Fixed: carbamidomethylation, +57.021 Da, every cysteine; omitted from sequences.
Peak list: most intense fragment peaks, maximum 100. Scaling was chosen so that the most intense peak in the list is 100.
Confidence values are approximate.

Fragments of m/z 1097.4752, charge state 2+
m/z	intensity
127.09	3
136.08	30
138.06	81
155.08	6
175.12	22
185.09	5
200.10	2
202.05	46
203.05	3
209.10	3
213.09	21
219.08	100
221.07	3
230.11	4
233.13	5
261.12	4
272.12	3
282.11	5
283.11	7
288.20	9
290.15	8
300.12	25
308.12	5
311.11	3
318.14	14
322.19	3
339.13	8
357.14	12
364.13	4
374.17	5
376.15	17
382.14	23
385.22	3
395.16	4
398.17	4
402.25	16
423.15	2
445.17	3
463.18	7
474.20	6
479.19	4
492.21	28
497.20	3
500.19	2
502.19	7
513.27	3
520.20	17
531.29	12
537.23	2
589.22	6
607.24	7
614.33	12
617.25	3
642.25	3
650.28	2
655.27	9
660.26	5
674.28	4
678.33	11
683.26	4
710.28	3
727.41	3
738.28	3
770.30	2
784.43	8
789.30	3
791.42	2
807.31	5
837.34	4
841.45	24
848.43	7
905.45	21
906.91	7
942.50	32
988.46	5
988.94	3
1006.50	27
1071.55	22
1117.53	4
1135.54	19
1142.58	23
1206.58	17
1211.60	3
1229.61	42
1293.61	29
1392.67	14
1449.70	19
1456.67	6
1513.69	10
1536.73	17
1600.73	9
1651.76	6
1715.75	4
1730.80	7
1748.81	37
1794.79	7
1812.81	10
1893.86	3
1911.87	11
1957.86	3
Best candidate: AM(+15.99)YPDSGYSAETGGIM(+15.99)ENLR
How sure: 0.99
Other contenders: none
Calculated mass: 2192.9354 Da
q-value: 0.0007
Order not shown by the fragments: A1-M2, G14-M16
Labelled peaks:
imm(Y)	136.08
b(2)-CH4SO	155.08
y(1)	175.12
b(2)	219.08
internal PDS-H2O	282.11
y(2)	288.20
internal PDS	300.12
internal SGY	308.12
b(3)-CH4SO	318.14
internal PDSG	357.14
b(3)-H2O	364.13
internal YPD	376.15
b(3)	382.14
y(3)-NH3	385.22
internal SGYS	395.16
y(3)	402.25
internal DSGY	423.15
internal YPDS	463.18
y(4)-H2O	513.27
internal PDSGY	520.20
y(4)	531.29
internal PDSGYS	607.24
y(5)-CH4SO	614.33
b(7)-CH4SO	674.28
a(7)	710.28
y(6)-CH4SO	727.41
b(7)	738.28
y(7)-CH4SO	784.43
b(8)-CH4SO	837.34
y(8)-CH4SO	841.45
y(7)	848.43
y(8)	905.45
y(17)++	906.91
y(9)-CH4SO	942.50
y(9)	1006.50
y(10)-CH4SO	1071.55
y(10)-H2O	1117.53
y(10)	1135.54
y(11)-CH4SO	1142.58
y(11)	1206.58
y(12)-CH4SO	1229.61
y(12)	1293.61
y(13)-CH4SO	1392.67
y(14)-CH4SO	1449.70
y(13)	1456.67
y(14)	1513.69
y(15)-CH4SO	1536.73
y(15)	1600.73
y(16)-CH4SO	1651.76
y(16)	1715.75
y(17)-CH4SO	1748.81
y(17)-H2O	1794.79
y(17)	1812.81
y(18)-CH4SO	1911.87
y(18)-H2O	1957.86

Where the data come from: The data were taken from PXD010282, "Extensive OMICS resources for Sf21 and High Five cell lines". The study's record names Spodoptera frugiperda and Trichoplusia ni. Sample conditions: strain: Sf21; material: cells; extract: tryptic peptides, high pH reversed-phase prefractionated; method: MaxQuant Andromeda peak list, HCD FTMS. Peptides were generated by digestion with trypsin. Fragment peaks have been charge-reduced to 1+ wherever their charge could be determined.